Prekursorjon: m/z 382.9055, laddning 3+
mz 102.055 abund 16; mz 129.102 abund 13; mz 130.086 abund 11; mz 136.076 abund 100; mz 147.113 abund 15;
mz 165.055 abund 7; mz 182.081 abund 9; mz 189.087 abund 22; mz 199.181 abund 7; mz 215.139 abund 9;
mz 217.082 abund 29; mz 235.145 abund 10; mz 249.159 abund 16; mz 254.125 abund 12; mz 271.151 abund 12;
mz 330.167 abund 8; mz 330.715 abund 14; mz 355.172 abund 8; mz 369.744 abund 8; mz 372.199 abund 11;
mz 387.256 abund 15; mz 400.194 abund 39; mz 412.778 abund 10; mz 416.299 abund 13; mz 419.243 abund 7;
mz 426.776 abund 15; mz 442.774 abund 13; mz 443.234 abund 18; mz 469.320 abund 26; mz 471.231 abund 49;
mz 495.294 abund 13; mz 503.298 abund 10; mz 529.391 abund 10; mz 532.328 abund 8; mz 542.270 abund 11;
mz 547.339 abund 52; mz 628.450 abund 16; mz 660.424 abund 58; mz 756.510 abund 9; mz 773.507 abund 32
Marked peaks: y1 +K (147.113), y3 +RL (416.299), y5 +VL (628.450), y6 +Q (756.510), y1-H2O (129.102), y1-NH3 (130.086), a2 (249.159), imm(Y) (136.076)
Top hit: YLNQVLRLK
Probability correct: 99%
Other possibilities: none in contention
Modified residues: none; Formula: C53H91N15O13; Calculated mass: 1145.6921 Da; Backbone bonds with an ion: 4 of 8; Precursor neutral mass: 1145.695 Da; Order not shown by the fragments: Y1-N3, V5-L6, R7-L8
Likely co-fragmented peptide: NREAASELLMRLK, charge 4, m/z 383.47; its peaks: b2 (271.151), b3 (400.194), b4 (471.231), b5 (542.270), y4 (547.339), y5 (660.424), y6 (773.507)

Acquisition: Organism of origin: Mus musculus. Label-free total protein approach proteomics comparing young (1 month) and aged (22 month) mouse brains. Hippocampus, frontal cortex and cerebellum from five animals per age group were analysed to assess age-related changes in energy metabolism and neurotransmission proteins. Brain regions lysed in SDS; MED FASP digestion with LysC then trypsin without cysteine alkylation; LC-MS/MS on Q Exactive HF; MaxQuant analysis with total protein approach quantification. Recorded for this sample: strain: C57BL/10J; extract: SDS lysate, MED FASP LysC and trypsin digest. The digest was prepared with trypsin. The fragmentation method was HCD, and the measurements were made on Q Exactive HF.